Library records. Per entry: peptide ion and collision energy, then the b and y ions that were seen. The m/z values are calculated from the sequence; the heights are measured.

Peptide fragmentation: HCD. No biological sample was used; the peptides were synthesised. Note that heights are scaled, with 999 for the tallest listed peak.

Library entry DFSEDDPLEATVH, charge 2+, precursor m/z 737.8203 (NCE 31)
156.077 749 y1
255.145 170 y2
263.103 679 b2
350.135 230 b3
356.193 290 y3
383.708 170 y7(2+)
427.230 410 y4
441.222 20 y8(2+)
479.177 60 b4
556.273 230 y5
594.204 40 b5
606.773 20 y11(2+)
669.357 110 y6
766.409 999 y7
881.436 250 y8
996.463 460 y9
1125.506 190 y10
1212.538 370 y11

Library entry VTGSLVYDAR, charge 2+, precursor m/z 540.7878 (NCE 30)
175.119 30 y1
201.123 350 b2
246.156 400 y2
258.145 50 b3
345.177 40 b4
361.183 70 y3
458.261 80 b5
491.254 30 y9(2+)
524.246 340 y4
623.315 490 y5
736.399 240 y6
823.431 180 y7
880.452 999 y8
981.500 340 y9

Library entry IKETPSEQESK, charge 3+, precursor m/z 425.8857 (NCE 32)
147.113 330 y1
234.145 999 y2
236.642 10 b4(2+)
242.186 200 b2
285.168 70 b5(2+)
328.684 20 b6(2+)
363.187 310 y3
371.229 80 b3
402.690 310 y7(2+)
472.277 410 b4
491.246 440 y4
569.329 20 b5
581.783 130 y10(2+)
620.289 599 y5
656.361 70 b6
707.321 719 y6
785.404 20 b7
804.373 330 y7
905.421 100 y8
1034.464 20 y9

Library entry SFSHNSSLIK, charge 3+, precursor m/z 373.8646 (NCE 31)
147.113 999 y1
235.108 100 b2
260.197 400 y2
373.281 100 y3
399.727 569 y7(2+)
443.243 599 y8(2+)
459.199 20 b4
460.313 110 y4
516.777 110 y9(2+)
547.345 180 y5
573.242 90 b5
660.274 70 b6
661.388 559 y6
747.306 20 b7
798.447 70 y7
885.479 20 y8

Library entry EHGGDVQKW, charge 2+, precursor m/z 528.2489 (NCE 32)
205.097 337 y1
267.109 999 b2
324.130 157 b3
333.192 831 y2
381.152 56 b4
426.204 101 b8(2+)
461.251 90 y3
463.728 404 y8(2+)
496.179 393 b5
560.319 90 y4
595.247 808 b6
723.306 674 b7
732.367 101 y6
789.389 685 y7
851.401 135 b8

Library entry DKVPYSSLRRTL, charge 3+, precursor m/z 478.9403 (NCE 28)
244.129 110 b2
343.198 110 b3
546.812 999 y9(2+)
596.346 330 y10(2+)

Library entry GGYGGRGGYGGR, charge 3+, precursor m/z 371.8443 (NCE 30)
115.050 40 b2
175.119 30 y1
289.162 30 y3
390.199 70 y8(2+)
418.710 999 y9(2+)
452.225 10 y4
500.241 180 y10(2+)
509.247 20 y5
528.752 20 y11(2+)
548.258 20 b6
566.268 80 y6
605.279 10 b7
662.300 20 b8

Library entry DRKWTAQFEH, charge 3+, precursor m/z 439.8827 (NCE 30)
156.077 999 y1
216.598 30 y3(2+)
272.135 70 b2
280.627 40 y4(2+)
285.119 180 y2
293.658 200 b4(2+)
344.182 140 b5(2+)
379.701 60 b6(2+)
400.230 180 b3
432.188 370 y3
443.730 40 b7(2+)
517.264 50 b8(2+)
560.246 150 y4
581.786 70 b9(2+)
586.310 180 b4
631.283 350 y5
687.357 60 b5
758.394 60 b6
886.453 40 b7

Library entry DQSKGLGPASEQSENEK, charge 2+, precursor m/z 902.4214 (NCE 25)
147.113 70 y1
244.093 220 b2
276.155 90 y2
331.125 170 b3
390.198 170 y3
459.220 140 b4
516.241 150 b5
519.241 50 y4
606.273 160 y5
629.325 599 b6
673.315 20 y13(2+)
686.347 250 b7
734.332 120 y6
737.363 320 y14(2+)
780.879 589 y15(2+)
829.369 190 b16(2+)
844.908 999 y16(2+)
854.437 90 b9
863.374 80 y7
941.469 50 b10
950.406 170 y8
1070.511 90 b11
1118.496 330 y10
1175.517 609 y11
1198.570 60 b12
1288.602 90 y12
1345.623 330 y13
1414.645 40 b14

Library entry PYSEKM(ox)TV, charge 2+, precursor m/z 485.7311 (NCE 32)
118.086 230 y1
219.134 529 y2
261.123 809 b2
312.157 110 y5(2+)
348.155 480 b3
366.169 280 y3
376.668 100 b6(2+)
427.192 160 b7(2+)
477.198 210 b4
494.264 350 y4
605.293 420 b5
623.307 140 y5
710.339 999 y6
752.328 60 b6
853.376 60 b7
873.402 659 y7

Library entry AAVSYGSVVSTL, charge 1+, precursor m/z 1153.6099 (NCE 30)
143.081 91 b2
233.150 159 y2
242.150 545 b3
329.182 636 b4
492.245 340 b5
549.267 363 b6
636.299 999 b7
735.367 659 b8
834.436 272 b9

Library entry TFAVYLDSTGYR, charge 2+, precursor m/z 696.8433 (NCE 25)
175.119 20 y1
249.123 440 b2
320.160 709 b3
338.182 20 y2
395.204 40 y3
419.229 200 b4
487.733 40 y8(2+)
496.251 40 y4
537.267 30 y9(2+)
572.785 20 y10(2+)
582.292 60 b5
583.283 130 y5
646.320 10 y11(2+)
695.376 30 b6
698.310 320 y6
811.394 410 y7
974.458 999 y8
1073.526 320 y9
1144.563 480 y10